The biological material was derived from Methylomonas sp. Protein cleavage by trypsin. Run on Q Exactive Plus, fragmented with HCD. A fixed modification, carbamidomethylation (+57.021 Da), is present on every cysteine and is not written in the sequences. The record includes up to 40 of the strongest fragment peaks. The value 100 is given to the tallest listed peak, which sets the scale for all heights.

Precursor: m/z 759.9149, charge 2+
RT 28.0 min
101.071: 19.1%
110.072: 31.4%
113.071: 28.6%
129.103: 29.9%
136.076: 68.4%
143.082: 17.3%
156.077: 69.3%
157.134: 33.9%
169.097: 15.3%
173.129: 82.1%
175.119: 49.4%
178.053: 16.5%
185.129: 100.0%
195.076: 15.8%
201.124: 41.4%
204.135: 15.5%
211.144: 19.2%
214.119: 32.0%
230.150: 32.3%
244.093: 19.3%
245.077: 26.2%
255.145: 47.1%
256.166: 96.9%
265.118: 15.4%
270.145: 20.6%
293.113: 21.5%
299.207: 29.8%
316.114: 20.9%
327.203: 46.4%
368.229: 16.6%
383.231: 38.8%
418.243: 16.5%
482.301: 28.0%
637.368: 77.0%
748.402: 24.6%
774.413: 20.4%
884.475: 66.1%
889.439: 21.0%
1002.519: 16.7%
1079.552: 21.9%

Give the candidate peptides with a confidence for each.
LAAALDQAQPTAIVH
Estimated probability: 0.99
Other candidates: n/a

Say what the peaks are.
mz,ion
156.077,y1
255.145,y2
368.229,y3
637.368,y6
1079.552,y10
185.129,b2
256.166,b3
327.203,b4
748.402,y7-NH3
157.134,a2
299.207,a4
143.082,int(AA)
214.119,int(AAA)
244.093,int(DQ)
270.145,int(PTA)
383.231,int(PTAI)
482.301,int(PTAIV)
101.071,imm Q
110.072,imm H

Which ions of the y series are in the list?
y1, y2, y3, y6 and y10.

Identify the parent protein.
Beta-ketoacyl synthase (A1356_02520, A0AA91DAJ8, Methylomonas koyamae), residues 995 to 1009 (other genes whose proteins hold it: 1).

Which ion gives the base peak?
The peak at m/z 185.129 comes from b2, that is, the first 2 residues (LA), charge 1+.

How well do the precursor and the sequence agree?
-3.3 ppm, based on a calculated m/z of 759.9174.